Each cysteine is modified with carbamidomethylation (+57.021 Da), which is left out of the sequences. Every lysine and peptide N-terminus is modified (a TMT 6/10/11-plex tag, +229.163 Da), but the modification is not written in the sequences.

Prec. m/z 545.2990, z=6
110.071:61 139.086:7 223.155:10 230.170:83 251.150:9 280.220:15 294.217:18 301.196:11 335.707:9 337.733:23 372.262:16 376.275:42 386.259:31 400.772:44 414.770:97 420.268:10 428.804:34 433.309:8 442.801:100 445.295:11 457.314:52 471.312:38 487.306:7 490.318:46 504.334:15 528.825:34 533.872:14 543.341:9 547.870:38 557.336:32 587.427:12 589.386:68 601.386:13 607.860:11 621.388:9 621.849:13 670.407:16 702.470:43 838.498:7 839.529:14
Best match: KPSGLN(deam)GEAS(ph)KSQEM(ox)VHLVNK, probability 0.90
Calculated mass: 3265.7553 Da | Intensity explained: 58% | Bonds covered: 11 of 20 | Species: Homo sapiens | Measured neutral mass: 3265.750 Da | Order not fixed by the main ion series: P2-S3, E8-V16
Assigned peaks:
mz,ion
414.770,b(4)++
230.170,intact tag
589.386,y(3)+
110.071,imm. H
490.318,y(2)+
702.470,y(4)+
376.275,y(1)+
471.312,b(5)++
528.825,b(6)++
557.336,b(7)++
386.259,b(3)++
294.217,b(1)++
839.529,y(5)+
587.427,b(1)+
445.295,int(KS)
223.155,int(HL-CO)
420.268,y(5)++
251.150,int(HL)

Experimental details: Source species: Homo sapiens. The study asks how pancreatic cancer cells adapt to pharmacologic inhibition of the amino acid transporter LAT1. MIA PaCa-2 cells were treated with the LAT1 inhibitor JPH203, and a second experiment combined it with the AKT inhibitor MK-2206. Each experiment is one TMT-multiplexed set: the phosphoproteomics set was enriched by IMAC and run as several fractions, and the combination set was run as two runs. The sample was digested using trypsin. Measured on Q Exactive.